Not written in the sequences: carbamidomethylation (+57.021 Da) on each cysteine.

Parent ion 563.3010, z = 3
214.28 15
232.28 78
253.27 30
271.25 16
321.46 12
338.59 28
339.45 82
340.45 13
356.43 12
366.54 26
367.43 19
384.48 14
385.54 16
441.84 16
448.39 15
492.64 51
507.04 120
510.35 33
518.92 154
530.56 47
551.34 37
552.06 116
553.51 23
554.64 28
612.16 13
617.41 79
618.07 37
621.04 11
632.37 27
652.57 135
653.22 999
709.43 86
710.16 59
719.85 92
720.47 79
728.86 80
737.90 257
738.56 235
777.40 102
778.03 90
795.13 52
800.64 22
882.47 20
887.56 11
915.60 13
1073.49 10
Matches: {"VNGIADVHIHAITDGR": "99%"}
Calculated monoisotopic mass: 1686.8802 Da; Error: +0.6 ppm; Protein match: 2,3-bisphosphoglycerate-independent phosphoglycerate mutase (gpmI, B1XJ47); Position in protein: 141-156; Residues the ladder does not order: D6-V7, I9-H10, A11-D14, G15-R16
Fragment assignments: y2 at 232.28, y6 at 632.37, y8 at 882.47, y9^2 at 510.35, y11^2 at 617.41, y12^2 at 653.22, y13^2 at 709.43, y14^2 at 737.90, y15^2 at 795.13, y15^3 at 530.56, b3-H2O at 253.27, b14-H2O^2 at 719.85, b14^2 or y14-H2O^2 at 728.86

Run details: Organisms in this study: Synechococcus sp. and Picosynechococcus sp. PCC 7002. Experimental condition: strain: PCC 7002; material: cells; medium: A+ medium, 37 °C, continuous light; treatment: biotin-phenol 2.5 mM 30 min then H2O2 10 mM 1 min (APEX2 labelling); extract: streptavidin enrichment of biotinylated proteins, on-bead trypsin digest. The enzyme used for digestion was trypsin. Data were collected on Q Exactive HF-X. Low-resolution MS/MS; allow 0.5 m/z on fragment masses.